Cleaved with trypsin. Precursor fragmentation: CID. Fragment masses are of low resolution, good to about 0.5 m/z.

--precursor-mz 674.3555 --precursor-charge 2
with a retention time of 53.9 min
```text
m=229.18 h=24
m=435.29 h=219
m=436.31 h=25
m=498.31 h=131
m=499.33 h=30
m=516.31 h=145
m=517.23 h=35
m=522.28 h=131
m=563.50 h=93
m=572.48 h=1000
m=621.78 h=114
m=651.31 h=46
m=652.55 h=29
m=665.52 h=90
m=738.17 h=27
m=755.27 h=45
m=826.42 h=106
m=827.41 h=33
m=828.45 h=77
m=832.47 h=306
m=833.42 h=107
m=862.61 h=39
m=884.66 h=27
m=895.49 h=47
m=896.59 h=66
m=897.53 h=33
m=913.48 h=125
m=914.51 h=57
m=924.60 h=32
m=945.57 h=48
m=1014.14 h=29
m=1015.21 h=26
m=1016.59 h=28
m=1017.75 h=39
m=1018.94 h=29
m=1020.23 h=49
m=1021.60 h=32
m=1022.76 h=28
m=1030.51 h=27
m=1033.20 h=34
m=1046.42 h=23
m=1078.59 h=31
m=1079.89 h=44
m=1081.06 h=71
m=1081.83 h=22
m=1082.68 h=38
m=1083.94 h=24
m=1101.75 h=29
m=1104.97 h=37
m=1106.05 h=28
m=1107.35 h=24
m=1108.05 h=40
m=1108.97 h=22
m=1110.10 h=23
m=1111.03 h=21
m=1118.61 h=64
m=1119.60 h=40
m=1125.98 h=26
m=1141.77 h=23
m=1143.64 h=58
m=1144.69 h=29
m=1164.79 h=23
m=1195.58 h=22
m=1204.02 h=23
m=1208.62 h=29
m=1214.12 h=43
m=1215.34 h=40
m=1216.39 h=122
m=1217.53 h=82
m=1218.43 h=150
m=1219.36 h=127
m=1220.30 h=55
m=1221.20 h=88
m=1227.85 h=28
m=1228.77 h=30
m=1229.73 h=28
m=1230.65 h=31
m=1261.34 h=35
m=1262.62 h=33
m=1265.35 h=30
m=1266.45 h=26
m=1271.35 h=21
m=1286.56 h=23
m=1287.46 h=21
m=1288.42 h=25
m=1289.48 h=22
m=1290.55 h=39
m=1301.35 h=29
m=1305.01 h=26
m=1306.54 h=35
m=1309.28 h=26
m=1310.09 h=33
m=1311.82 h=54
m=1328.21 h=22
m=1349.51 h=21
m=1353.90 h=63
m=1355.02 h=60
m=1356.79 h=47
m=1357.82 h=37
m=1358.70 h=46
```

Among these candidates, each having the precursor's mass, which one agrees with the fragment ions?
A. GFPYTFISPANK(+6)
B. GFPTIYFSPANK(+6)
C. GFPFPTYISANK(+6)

Option B.

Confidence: near certain, 99%
Fragment ions: 435.29 [y4], 436.31 [y4 iso1], 498.31 [b5-18], 499.33 [b5-18 iso1], 516.31 [b5], 517.23 [b5 iso1], 522.28 [y5], 563.50 [y10-18(2+)], 572.48 [y10(2+)], 665.52 [p-18(2+)], 826.42 [b7], 827.41 [b7 iso1], 832.47 [y7], 833.42 [y7 iso1], 895.49 [b8-18], 913.48 [b8], 914.51 [b8 iso1], 945.57 [y8], 1143.64 [y10], 1144.69 [y10 iso1], 1195.58 [b11]